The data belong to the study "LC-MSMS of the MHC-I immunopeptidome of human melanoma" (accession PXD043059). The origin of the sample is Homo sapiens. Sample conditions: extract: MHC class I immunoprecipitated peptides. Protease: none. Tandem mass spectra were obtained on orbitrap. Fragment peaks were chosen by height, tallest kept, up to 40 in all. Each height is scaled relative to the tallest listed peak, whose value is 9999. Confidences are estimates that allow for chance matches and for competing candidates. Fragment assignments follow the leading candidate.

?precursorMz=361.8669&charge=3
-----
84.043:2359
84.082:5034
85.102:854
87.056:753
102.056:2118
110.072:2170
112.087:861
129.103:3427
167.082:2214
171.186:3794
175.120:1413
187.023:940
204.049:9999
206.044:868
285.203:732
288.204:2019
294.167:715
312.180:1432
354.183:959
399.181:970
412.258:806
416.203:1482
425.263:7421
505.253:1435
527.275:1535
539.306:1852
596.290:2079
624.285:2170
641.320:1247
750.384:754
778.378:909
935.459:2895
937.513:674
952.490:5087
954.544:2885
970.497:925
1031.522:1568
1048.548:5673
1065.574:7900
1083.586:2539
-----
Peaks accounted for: 84.08: K-NH3 immonium, 87.06: N immonium, 102.06: a_1, 110.07: H immonium, 112.09: R-NH3 immonium, 288.20: y_2, 399.18: b_3-H2O, 412.26: y_6 2+, 425.26: y_3, 527.28: b_4-H2O, 539.31: y_4, 641.32: b_5-H2O, 778.38: b_6-H2O, 935.46: b_7-NH3, 937.51: y_7-NH3, 952.49: b_7, 954.54: y_7, 1083.59: prec
Peptide candidates:
1) EMRKNHRL [0.99]
Modified residues: none
Molecular formula: C44H78N18O12S
Precursor mass error: +2.0 ppm
Explained intensity: 44%
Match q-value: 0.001
Measured neutral mass: 1082.579 Da
Stretches of unproven order: R3-K4